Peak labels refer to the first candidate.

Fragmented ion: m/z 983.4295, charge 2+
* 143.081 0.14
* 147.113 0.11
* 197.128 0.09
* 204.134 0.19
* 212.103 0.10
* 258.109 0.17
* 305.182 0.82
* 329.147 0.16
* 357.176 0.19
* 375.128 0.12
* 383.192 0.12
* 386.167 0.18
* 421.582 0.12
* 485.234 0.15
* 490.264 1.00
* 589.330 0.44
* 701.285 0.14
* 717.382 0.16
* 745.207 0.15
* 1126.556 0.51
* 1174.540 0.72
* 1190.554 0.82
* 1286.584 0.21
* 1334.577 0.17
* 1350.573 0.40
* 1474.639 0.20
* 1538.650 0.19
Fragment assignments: b2 143.08; y1 147.11; y2 204.13; PN internal 212.10; y3 305.18; b4 357.18; b6 485.23; y5 490.26; y6 589.33; y7 717.38; y11-CH4SO 1126.56; y11 1190.55; y12-CH4SO 1286.58; y12 1350.57; y14-CH4SO 1474.64; y14 1538.65
Potential peptides:
1. AAVDAGMC(cam)PNDM(ox)QVGQTGK: 75%
2. AAVDAGM(ox)C(cam)PNDMQVGQTGK: 20%
From protein: Electron transfer flavoprotein alpha/beta-subunit N-terminal domain-containing protein (PANT1444_LOCUS16932, A0A7S0F3M5); Position in protein: 258-276; Observed mass: 1964.844 Da

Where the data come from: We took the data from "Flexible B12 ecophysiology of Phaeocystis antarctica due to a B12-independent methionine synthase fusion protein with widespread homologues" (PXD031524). The biological material was derived from Phaeocystis antarctica. The proteins underwent trypsin digestion. Instrument: Q Exactive.